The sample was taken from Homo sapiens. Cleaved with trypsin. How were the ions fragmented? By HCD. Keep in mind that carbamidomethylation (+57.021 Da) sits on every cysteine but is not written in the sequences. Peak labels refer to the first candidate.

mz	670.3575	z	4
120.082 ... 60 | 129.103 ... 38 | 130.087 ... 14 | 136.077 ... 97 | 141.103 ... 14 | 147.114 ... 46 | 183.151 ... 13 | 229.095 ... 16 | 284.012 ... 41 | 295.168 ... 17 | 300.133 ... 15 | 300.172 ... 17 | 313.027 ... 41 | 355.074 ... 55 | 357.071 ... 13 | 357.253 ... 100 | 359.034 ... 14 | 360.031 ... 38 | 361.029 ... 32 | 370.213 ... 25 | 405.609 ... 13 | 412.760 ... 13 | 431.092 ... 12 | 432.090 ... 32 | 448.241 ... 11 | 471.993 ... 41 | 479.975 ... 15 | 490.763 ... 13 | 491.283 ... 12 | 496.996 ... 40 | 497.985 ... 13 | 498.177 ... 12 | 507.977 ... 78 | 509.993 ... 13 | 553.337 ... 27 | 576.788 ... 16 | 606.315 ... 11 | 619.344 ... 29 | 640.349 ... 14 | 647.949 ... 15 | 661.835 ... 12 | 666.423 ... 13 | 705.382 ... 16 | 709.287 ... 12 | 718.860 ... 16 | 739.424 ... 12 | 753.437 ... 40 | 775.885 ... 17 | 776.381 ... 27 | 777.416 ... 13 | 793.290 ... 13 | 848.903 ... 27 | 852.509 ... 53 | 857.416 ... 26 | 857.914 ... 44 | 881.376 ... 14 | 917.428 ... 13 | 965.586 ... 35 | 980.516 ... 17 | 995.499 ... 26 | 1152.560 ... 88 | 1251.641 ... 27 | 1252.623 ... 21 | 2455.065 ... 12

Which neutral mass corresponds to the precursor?
That works out to 2677.401 Da: (m/z − 1.00728) × 4.

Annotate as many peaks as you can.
{"147.114": "y1 +K", "491.283": "y4 +DKT", "606.315": "y5 +D", "705.382": "y6 +V", "980.516": "y8 +FQ", "490.763": "y8++", "1152.560": "y10 +GD", "576.788": "y10++", "1251.641": "y11 +V", "661.835": "y12++ +A", "718.860": "y13++ +N", "775.885": "y14++ +N", "857.416": "y15++ +Y", "300.172": "b2 +IW", "640.349": "b5 +KPD", "753.437": "b6 +I", "852.509": "b7 +V", "965.586": "b8 +L", "129.103": "y1-H2O", "130.087": "y1-NH3", "848.903": "y15-NH3++", "300.133": "int. NNA", "120.082": "imm F", "136.077": "imm Y", "776.381": "y14++ iso1", "857.914": "y15++ iso1"}

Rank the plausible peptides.
  IWKPDIVLYNNAVGDFQVDDKTK, 99%

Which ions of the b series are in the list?
b2, b5, b6, b7 and b8.

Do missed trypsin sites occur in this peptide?
1 (after K21).